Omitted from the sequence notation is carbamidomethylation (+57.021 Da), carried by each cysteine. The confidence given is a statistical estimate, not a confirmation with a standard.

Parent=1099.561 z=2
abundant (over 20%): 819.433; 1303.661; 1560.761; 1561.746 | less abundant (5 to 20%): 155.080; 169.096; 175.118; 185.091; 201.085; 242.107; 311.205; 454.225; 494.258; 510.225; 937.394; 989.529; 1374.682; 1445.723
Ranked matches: {"DAIGPAIDAAANEGIPVIGYDR": "90%"}
Mods: none
Elemental formula: C96H152N26O33
Monoisotopic mass: 2197.1015 Da
Intensity explained: 71%
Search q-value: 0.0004
Neutral mass: 2197.107 Da
Identified fragments: y1 175.118, y4 510.225, y7 819.433, y9 989.529, y12 1303.661, y13 1374.682, y14 1445.723, y15 1560.761, b5 454.225, internal-GP 155.080, internal-PA 169.096

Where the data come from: Digestion enzyme: trypsin. Spectrometer: Q Exactive.